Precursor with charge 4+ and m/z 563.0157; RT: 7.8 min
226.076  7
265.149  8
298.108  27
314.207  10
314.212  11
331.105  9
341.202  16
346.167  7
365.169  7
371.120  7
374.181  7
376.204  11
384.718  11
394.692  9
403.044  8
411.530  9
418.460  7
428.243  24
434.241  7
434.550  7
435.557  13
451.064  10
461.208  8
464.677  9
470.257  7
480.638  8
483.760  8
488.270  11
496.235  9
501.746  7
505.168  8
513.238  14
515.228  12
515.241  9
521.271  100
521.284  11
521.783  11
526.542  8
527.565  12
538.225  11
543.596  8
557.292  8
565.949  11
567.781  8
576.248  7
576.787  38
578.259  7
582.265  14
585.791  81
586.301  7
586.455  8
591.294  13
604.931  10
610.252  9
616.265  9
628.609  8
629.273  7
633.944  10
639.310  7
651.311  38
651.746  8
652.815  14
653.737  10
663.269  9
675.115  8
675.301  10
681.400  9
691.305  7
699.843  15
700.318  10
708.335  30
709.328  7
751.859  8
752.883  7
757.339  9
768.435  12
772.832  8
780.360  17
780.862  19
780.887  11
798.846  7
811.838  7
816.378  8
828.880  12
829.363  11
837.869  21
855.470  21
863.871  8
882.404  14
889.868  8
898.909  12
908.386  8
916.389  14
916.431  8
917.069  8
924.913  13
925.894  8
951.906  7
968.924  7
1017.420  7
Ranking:
- IISSSSDGSNMEGESSYSKRK, 0.99
Modified residues: none
Chemical formula: C90H149N27O38S
Theoretical neutral mass: 2248.0278 Da
Error: +2.6 ppm
Taxon: Mus musculus
Precursor neutral mass: 2248.034 Da
Interpreted peaks: 314.207 b3 | 341.202 y5++ | 376.204 y6-NH3++ | 384.718 y6++ | 428.243 y7++ | 434.550 y11+++ | 470.257 b5-H2O | 483.760 y8-H2O++ | 488.270 b5 | 521.271 y9++ | 557.292 b6-H2O | 576.787 y10-H2O++ | 585.791 y10++ | 651.311 y11++ | 681.400 y5 | 708.335 y12++ | 751.859 y13++ | 768.435 y6 | 780.360 y14++ | 780.862 y14++ isotope | 816.378 b9-H2O | 828.880 y15-H2O++ | 829.363 y15-NH3++ | 837.869 y15++ | 855.470 y7 | 916.389 y17-NH3++ | 924.913 y17++

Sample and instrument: The sample was taken from Mus musculus. The sample: material: muscle; extract: endogenous peptide extract. No protease was added before measurement. Spectra from timsTOF HT.